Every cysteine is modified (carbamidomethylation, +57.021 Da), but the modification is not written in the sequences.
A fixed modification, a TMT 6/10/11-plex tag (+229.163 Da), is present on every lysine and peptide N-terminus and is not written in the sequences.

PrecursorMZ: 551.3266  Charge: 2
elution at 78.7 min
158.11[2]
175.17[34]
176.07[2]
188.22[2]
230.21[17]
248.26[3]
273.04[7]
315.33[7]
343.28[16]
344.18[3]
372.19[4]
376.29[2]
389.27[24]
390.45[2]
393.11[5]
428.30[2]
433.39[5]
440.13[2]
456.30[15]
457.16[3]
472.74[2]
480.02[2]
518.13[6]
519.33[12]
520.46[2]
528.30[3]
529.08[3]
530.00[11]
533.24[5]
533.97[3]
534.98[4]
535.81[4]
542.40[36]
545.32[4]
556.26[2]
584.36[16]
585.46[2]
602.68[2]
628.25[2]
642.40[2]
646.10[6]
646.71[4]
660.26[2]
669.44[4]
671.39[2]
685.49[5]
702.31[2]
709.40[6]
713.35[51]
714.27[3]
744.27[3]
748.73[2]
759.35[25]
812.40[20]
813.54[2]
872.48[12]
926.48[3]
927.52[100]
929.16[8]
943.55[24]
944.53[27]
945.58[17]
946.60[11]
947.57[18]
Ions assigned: 158.11 y_1-NH3, 175.17 y_1, 273.04 y_2-NH3, 343.28 b_1, 372.19 y_3-NH3, 389.27 y_3, 390.45 y_3 iso1, 428.30 a_2, 456.30 b_2, 457.16 b_2 iso1, 518.13 y_4, 542.40 parent-H2O 2+, 556.26 a_3, 584.36 b_3, 585.46 b_3 iso1, 628.25 y_5-H2O, 713.35 b_4, 714.27 b_4 iso1, 759.35 y_6, 812.40 b_5, 813.54 b_5 iso1, 927.52 b_6
Best candidate: LLQEVDR (confidence 0.99)
Precursor error: -0.6 ppm | Bonds covered: 6 of 6 | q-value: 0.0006 | Protein match: protein-tyrosine-phosphatase (PAPYR_1863, A0ABQ8UYB5) | Residues: 366-372 | Taxon: Paratrimastix pyriformis | Residues the ladder does not order: none

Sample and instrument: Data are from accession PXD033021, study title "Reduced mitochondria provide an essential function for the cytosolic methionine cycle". The biological source of the sample is Paratrimastix pyriformis. Enzyme used for proteolysis: trypsin. Measured on Orbitrap Fusion (CID). MS2 resolution: low (0.5 m/z tolerance).